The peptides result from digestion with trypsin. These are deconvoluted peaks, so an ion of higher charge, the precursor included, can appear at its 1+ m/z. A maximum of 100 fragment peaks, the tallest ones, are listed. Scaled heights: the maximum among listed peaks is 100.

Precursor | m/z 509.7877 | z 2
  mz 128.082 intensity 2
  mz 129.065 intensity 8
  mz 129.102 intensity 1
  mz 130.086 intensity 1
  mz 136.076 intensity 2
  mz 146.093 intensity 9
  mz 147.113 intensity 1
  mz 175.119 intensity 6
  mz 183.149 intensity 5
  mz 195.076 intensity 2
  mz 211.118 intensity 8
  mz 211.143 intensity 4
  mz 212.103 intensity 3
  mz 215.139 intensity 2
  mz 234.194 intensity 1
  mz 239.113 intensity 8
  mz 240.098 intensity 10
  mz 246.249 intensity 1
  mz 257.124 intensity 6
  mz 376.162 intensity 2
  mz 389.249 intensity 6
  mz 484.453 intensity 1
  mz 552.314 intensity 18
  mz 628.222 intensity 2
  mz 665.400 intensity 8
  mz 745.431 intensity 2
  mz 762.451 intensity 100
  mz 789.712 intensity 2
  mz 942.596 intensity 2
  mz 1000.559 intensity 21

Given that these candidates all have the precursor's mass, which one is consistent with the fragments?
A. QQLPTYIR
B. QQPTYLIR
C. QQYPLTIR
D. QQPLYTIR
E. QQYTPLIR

Answer D: QQPLYTIR. How many b and y ions match? 4 for A, 4 for B, 4 for C, 6 for D and 3 for E.

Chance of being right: 0.99
What each peak is: 136.076 -> Imm-Y | 175.119 -> y1 | 183.149 -> int. PL-CO | 211.143 -> int. PL | 215.139 -> int. TI | 239.113 -> b2-H2O | 240.098 -> b2-NH3 | 257.124 -> b2 | 389.249 -> y3 | 552.314 -> y4 | 665.400 -> y5 | 745.431 -> y6-NH3 | 762.451 -> y6